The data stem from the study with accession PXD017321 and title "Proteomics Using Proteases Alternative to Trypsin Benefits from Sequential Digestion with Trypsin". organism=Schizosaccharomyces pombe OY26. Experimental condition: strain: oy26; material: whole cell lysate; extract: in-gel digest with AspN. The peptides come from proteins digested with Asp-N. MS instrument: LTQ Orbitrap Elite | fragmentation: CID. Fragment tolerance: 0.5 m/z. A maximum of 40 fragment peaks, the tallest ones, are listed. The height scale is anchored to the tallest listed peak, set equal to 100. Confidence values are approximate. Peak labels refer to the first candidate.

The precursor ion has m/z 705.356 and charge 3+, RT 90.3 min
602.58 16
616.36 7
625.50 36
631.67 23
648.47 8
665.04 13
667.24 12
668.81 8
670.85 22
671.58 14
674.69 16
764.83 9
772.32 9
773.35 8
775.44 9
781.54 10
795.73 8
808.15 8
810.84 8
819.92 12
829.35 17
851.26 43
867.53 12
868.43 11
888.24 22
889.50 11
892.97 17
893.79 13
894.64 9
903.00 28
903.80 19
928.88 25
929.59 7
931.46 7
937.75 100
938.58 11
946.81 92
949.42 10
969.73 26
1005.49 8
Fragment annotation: y8 781.54, y9 937.75, y14++ 764.83, y15++ 829.35, b6 674.69, b17++ 946.81, y9 isotope 938.58
Possible identities:
1) DTLKESFERARSEALASFG, 99%
Modifications: none
Calculated mass: 2113.0440 Da
Cleavages seen: 6 of 18
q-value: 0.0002
Protein's organism: Schizosaccharomyces pombe
Order taken from the database: D1-K4, F7-A10, S12-S17, F18-G19